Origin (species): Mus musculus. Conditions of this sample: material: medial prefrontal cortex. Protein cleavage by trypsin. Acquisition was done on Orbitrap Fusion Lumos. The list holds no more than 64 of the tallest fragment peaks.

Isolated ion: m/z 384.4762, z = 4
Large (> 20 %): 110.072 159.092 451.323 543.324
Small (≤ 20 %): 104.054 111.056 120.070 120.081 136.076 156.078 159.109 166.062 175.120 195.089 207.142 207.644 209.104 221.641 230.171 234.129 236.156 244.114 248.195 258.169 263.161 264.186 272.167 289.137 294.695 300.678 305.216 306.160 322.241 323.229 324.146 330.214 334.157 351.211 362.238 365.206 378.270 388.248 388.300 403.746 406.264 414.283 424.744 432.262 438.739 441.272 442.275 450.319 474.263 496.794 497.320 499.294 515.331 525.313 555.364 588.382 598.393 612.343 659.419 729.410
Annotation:
* 451.323 = y1
* 588.382 = y2
* 294.695 = y2²⁺
* 659.419 = y3
* 330.214 = y3²⁺
* 403.746 = y4²⁺
* 496.794 = y5²⁺
* 406.264 = b1
* 543.324 = b2
* 272.167 = b2²⁺
* 729.410 = b3
* 365.206 = b3²⁺
* 438.739 = b4²⁺
* 474.263 = b5²⁺
* 525.313 = b2-H2O
* 263.161 = b2-H2O²⁺
* 378.270 = a1
* 515.331 = a2
* 209.104 = internal AH
* 306.160 = internal WF-CO
* 324.146 = internal HW
* 334.157 = internal WF
* 110.072 = imm. H
* 120.081 = imm. F
* 159.092 = imm. W
* 305.216 = intact tag
Proposed peptide: [+304.2071]-THWFAHK[+304.2071], probability 99%
Molecular formula: C61[13C]14H109N15[15N]4O15
Calculated mass: 1533.8702 Da
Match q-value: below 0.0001
Protein's organism: Mus musculus
Residues whose order the peaks leave open: none